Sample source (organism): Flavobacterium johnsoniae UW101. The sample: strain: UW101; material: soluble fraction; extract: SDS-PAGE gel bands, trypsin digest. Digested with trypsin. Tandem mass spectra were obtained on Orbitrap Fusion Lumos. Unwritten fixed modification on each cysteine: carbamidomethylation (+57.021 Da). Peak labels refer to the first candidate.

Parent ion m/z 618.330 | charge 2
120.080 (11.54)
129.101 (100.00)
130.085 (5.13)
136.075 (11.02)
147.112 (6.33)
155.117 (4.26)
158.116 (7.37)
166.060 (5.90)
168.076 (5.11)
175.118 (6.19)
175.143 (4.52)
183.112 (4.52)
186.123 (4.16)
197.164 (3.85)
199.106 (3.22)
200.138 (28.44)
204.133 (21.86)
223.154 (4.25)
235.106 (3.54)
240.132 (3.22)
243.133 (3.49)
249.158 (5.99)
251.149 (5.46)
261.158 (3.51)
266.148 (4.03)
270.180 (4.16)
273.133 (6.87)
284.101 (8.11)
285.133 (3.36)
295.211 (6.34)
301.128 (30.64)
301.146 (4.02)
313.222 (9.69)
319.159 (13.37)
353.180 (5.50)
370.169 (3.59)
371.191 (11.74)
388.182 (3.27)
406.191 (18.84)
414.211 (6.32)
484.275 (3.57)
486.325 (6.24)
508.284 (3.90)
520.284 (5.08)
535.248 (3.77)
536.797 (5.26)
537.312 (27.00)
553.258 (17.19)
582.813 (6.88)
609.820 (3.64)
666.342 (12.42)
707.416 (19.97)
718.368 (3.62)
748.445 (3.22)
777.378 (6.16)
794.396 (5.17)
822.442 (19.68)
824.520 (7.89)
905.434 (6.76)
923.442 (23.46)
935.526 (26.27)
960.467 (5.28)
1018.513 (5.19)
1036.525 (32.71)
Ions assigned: 147.11 (y1); 204.13 (y2); 319.16 (y3); 406.19 (y4); 553.26 (y5); 666.34 (y6); 794.40 (y7); 923.44 (y8); 1036.53 (y9); 582.81 (y10++); 200.14 (b2); 313.22 (b3); 129.10 (y1-H2O); 130.09 (y1-NH3); 186.12 (y2-H2O); 301.15 (y3-H2O); 388.18 (y4-H2O); 535.25 (y5-H2O); 777.38 (y7-NH3); 905.43 (y8-H2O); 1018.51 (y9-H2O); 183.11 (b2-NH3); 295.21 (b3-H2O); 609.82 (precursor-NH3++); 353.18 (internal IEQ-H2O); 371.19 (internal IEQ); 484.28 (internal IEQL); 120.08 (F immonium)
Peptide call: AKIEQLFSDGK [0.99]
Modifications: none
Chemical formula: C55H90N14O18
Theoretical neutral mass: 1234.6558 Da
Share of listed intensity explained: 58%
Cleavages seen: 10 of 10
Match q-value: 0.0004
Taxon: Flavobacterium johnsoniae